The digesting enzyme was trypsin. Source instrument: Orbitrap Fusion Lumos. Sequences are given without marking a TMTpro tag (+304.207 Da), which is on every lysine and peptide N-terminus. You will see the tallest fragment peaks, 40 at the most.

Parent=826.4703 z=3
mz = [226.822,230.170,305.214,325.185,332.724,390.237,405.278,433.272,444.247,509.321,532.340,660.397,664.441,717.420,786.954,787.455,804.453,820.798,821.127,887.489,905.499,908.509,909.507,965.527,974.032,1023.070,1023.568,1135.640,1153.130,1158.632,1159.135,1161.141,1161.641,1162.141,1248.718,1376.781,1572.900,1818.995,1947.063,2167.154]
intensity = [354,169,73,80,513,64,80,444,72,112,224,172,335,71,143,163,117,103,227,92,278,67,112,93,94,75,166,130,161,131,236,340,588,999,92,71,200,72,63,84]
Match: QVQGSTPVQLNLEN[+0.9840]GKR (0.99)
Mods: deamidation on N14
Chemical formula: C94[13C]14H183N27[15N]4O34
Calculated mass: 2476.3895 Da
Share of listed intensity explained: 53%
Peak assignments: 305.214 -> cleaved tag, 325.185 -> internal PVQ, 332.724 -> y3++, 390.237 -> y4++, 405.278 -> a1, 433.272 -> b1, 532.340 -> b2, 660.397 -> b3, 664.441 -> y3, 717.420 -> b4, 786.954 -> y11++, 787.455 -> y11++ iso1, 804.453 -> b5, 820.798 -> parent-NH3+++, 821.127 -> parent-NH3+++ iso1, 887.489 -> b6-H2O, 905.499 -> b6, 908.509 -> y5, 909.507 -> y14++, 1023.070 -> y16++, 1023.568 -> y16++ iso1, 1135.640 -> y7, 1248.718 -> y8, 1376.781 -> y9, 1572.900 -> y11